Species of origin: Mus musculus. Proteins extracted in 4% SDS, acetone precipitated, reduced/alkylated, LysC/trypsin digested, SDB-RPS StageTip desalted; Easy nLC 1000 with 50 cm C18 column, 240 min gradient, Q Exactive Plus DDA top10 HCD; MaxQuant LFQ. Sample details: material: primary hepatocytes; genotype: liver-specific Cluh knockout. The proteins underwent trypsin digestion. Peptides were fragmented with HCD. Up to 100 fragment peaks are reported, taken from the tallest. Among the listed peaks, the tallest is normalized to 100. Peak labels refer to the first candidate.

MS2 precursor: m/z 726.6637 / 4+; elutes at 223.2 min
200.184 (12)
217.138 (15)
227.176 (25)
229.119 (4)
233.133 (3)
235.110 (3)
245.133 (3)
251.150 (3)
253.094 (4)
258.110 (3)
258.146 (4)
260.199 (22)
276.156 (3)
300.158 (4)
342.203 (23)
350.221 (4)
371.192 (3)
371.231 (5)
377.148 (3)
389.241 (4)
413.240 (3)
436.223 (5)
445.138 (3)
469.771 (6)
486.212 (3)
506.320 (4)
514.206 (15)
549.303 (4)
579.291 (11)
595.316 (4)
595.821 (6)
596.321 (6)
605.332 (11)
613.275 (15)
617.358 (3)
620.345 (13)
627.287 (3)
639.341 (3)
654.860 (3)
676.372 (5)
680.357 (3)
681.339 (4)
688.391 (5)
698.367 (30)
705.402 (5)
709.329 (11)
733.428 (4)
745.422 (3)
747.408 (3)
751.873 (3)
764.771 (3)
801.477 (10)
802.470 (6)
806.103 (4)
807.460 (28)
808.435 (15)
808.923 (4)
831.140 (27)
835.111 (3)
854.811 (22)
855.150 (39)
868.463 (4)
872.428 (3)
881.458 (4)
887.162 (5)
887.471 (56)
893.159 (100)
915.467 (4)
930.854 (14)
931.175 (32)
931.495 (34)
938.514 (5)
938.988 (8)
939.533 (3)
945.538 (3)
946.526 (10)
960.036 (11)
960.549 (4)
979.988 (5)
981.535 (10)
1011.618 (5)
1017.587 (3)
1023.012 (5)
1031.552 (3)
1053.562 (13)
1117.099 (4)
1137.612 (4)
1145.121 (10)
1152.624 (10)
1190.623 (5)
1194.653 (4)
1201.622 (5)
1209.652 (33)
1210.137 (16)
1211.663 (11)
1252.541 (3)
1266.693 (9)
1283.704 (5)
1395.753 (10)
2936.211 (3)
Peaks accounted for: 260.199 -> y2, 389.241 -> y3, 617.358 -> y5, 688.391 -> y6, 801.477 -> y7, 469.771 -> y8 2+, 1053.562 -> y9, 1152.624 -> y10, 1209.652 -> y11, 605.332 -> y11 2+, 654.860 -> y12 2+, 1395.753 -> y13, 764.771 -> y21 3+, 807.460 -> y23 3+, 831.140 -> y24 3+, 854.811 -> y25 3+, 893.159 -> y26 3+, 930.854 -> y27 3+, 227.176 -> b2, 342.203 -> b3, 413.240 -> b4, 371.231 -> y3-H2O, 596.321 -> y11-H2O 2+, 946.526 -> y18-NH3 2+, 229.119 -> int LD, 251.150 -> int HL, 253.094 -> int DH, 258.110 -> int DAA, 300.158 -> int LDA, 371.192 -> int LDAA, 855.150 -> y25 3+ 13C
Suggested sequence: LLDAAGANLRVISTLSVGVDHLALDEIK
Estimated probability: 99%
Chemical formula: C128H219N35O41
Calculated mass: 2902.6128 Da
Cleavages seen: 17 of 27
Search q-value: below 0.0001
Species: Mus musculus
Observed mass: 2902.626 Da
Order not fixed by the main ion series: G6-A7, N8-L15, L24-D25, I27-K28